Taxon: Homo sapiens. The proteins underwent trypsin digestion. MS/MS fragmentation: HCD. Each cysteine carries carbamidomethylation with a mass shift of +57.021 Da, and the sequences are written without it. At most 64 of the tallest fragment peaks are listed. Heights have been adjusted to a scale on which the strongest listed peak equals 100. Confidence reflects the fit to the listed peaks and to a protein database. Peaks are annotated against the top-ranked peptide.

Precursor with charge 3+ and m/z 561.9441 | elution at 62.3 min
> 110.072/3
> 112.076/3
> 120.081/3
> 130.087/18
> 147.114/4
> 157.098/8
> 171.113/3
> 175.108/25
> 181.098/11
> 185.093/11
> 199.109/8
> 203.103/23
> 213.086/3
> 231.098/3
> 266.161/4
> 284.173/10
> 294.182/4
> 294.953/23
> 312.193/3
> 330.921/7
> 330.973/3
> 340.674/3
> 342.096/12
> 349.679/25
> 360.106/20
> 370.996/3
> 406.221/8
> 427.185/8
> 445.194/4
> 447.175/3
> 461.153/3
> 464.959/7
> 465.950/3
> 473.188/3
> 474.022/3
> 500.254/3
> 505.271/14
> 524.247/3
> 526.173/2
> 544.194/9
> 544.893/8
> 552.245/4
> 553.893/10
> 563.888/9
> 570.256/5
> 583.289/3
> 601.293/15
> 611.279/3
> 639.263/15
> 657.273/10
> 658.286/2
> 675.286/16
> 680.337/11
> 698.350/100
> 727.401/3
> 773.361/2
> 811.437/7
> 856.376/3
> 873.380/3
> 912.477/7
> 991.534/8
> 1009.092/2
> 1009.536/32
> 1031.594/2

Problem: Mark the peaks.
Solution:
mz,ion
147.114,y1
284.173,y2
601.293,y5
698.350,y6
349.679,y6^2+
811.437,y7
406.221,y7^2+
912.477,y8
1009.536,y9
505.271,y9^2+
203.103,b2
447.175,b4
675.286,b6
873.380,b8
130.087,y1-17
266.161,y2-18
583.289,y5-18
680.337,y6-18
340.674,y6-18^2+
991.534,y9-18
185.093,b2-18
544.194,b5-18
657.273,b6-18
175.108,a2
171.113,int. PT-28
181.098,int. PT-18
199.109,int. PT
213.086,int. TE-18
231.098,int. TE
294.182,int. IPT-18
312.193,int. IPT
342.096,int. EDD-18
360.106,int. EDD
461.153,int. TEDD
473.188,int. EDDI
552.245,int. PTSEH
110.072,immonium H

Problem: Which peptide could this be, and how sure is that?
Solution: TTEDDIPTLPTSEHK, 99%

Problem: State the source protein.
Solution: Protein Mdm4 (MDM4, O15151), residues 150 to 164.